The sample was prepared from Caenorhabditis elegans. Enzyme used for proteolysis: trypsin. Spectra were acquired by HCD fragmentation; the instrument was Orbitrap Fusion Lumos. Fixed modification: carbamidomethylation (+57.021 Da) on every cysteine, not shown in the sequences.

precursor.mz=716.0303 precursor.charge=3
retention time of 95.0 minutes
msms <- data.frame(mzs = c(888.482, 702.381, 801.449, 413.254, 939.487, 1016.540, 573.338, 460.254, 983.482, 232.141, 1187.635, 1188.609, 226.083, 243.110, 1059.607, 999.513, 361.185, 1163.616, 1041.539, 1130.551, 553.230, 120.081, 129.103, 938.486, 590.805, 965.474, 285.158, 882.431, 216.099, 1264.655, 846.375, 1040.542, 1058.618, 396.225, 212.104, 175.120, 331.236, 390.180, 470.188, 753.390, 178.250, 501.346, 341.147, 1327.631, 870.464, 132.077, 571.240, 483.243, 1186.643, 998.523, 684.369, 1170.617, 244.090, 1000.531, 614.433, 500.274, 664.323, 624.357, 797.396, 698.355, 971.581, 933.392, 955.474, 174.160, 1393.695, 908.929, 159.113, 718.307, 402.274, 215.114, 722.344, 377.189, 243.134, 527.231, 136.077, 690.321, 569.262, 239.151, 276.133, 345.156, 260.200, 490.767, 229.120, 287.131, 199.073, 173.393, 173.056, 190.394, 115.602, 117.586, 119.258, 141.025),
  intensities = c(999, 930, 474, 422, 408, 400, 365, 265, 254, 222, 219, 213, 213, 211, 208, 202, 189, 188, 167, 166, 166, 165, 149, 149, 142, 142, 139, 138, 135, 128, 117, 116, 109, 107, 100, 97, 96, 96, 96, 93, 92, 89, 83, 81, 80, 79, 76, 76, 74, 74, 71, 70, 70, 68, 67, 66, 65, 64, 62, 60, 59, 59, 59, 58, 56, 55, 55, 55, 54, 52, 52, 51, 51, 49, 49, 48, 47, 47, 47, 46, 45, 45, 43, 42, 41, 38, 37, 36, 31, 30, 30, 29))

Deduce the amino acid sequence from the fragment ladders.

The precursor ion (m/z 716.0303, charge 3+) has a neutral mass of 2145.069 Da.

y series, reading in from the C-terminus, initial value water plus a proton (19.018):
y1 175.120: +156.102 = R
y2 232.141: +57.021 = G
y3 361.185: +129.044 = E
y4 460.254: +99.069 = V
y5 573.338: +113.084 = L/I
y6 702.381: +129.043 = E
y7 801.449: +99.068 = V
y8 888.482: +87.033 = S
y9 1016.540: +128.058 = Q
y10 1163.616: +147.076 = F
y11 1264.655: +101.039 = T
y12 1393.695: +129.040 = E
Between the last y ion and the whole peptide (MH+): 752.38 = a gap, left open

b-ion ladder, read starting at the N-terminus, from a single proton (1.007):
b? 413.254: +412.247 = a gap, left open
b? 624.357: +211.103 = a gap consistent with N + P
b? 753.390: +129.033 = E
b? 882.431: +129.041 = E
b? 983.482: +101.051 = T
b? 1130.551: +147.069 = F

These singly charged ions give only part of the sequence: <gap 412.247><gap 211.103>EETFQSVELVEGR. Each L may be isoleucine.

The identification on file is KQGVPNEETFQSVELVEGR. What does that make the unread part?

KQGV weighs 412.243, for the gap of 412.247.
PN weighs 211.096, for the gap of 211.103.
Whole peptide: calculated 2145.070 Da, measured 2145.069.

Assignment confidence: 99%
Labelled peaks: 175.12 y1 | 232.14 y2 | 361.19 y3 | 460.25 y4 | 573.34 y5 | 702.38 y6 | 801.45 y7 | 888.48 y8 | 1016.54 y9 | 1163.62 y10 | 1264.66 y11 | 1393.70 y12 | 413.25 b4 | 624.36 b6 | 753.39 b7 | 882.43 b8 | 983.48 b9 | 1130.55 b10 | 215.11 y2-NH3 | 684.37 y6-H2O | 870.46 y8-H2O | 998.52 y9-H2O | 999.51 y9-NH3 | 239.15 b2-H2O | 120.08 b2-H2O++ | 396.23 b4-NH3 | 965.47 b9-H2O | 483.24 b9-H2O++ | 1327.63 b12-H2O | 664.32 b12-H2O++ | 212.10 internal-PN | 216.10 internal-QS | 229.12 internal-VE | 243.13 internal-EL | 276.13 internal-FQ | 285.16 internal-QGV | 341.15 internal-PNE | 470.19 internal-PNEE | 571.24 internal-PNEET | 718.31 internal-PNEETF
Probable co-eluting peptide: NEQSEEVIVAAIK (2+, m/z 715.38): 260.20 y2 | 331.24 y3 | 402.27 y4 | 971.58 y9 | 1058.62 y10